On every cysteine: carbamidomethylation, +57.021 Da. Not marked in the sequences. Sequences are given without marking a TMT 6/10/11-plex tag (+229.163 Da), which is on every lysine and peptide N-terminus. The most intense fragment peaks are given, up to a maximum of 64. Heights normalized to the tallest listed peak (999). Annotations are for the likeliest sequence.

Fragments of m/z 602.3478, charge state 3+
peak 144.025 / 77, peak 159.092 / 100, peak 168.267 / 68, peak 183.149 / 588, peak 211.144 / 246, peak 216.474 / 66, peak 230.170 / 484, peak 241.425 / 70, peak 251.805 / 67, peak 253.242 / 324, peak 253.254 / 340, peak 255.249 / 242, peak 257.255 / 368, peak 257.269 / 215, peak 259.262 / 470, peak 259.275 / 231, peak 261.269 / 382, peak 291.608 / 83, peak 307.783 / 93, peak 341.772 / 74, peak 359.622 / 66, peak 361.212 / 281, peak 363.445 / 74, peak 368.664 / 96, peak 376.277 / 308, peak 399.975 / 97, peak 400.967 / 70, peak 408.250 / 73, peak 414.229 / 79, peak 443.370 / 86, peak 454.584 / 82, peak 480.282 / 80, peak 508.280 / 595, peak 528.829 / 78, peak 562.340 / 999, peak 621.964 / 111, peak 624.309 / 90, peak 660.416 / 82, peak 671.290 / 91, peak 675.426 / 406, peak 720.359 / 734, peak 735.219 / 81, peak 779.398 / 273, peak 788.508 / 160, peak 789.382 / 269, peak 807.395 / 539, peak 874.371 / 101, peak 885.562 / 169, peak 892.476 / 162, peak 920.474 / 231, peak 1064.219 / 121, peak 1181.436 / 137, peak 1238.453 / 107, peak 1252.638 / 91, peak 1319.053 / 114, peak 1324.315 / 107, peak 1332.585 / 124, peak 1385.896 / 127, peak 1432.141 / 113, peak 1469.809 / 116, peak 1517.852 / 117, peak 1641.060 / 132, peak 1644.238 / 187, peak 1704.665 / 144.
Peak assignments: y1+ +K = 376.28, y3+ +GE = 562.34, y4+ +I = 675.43, y5+ +L = 788.51, y6+ +P = 885.56, b1+ +M = 361.21, b2+ +F = 508.28, b4+ +PD = 720.36, b5+ +S = 807.40, b6+ +I = 920.47, b5-H2O+ = 789.38, a2+ = 480.28, a5+ = 779.40, a6+ = 892.48, whole tag = 230.17
Match: MFPDSIPLIGEK 99%
PTMs: only the fixed ones
Molecular formula: C78[13C]8H139N15[15N]2O22S
Calculated monoisotopic mass: 1804.0210 Da
Error: +0.3 ppm
Intensity explained: 44%
Backbone bonds with an ion: 9 of 11
Stretches of unproven order: P3-D4, G10-E11

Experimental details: Sampled organism(s): Mytilus galloprovincialis. Recorded for this sample: material: oocytes; multiplexed conditions: seawater control, DMSO 1.5 M, ethylene glycol 1.5 M, each cryoprotectant with flash freezing or monitored slow freezing; fraction: 6. The digest was prepared with trypsin. What were the spectra measured on? LTQ Orbitrap Elite.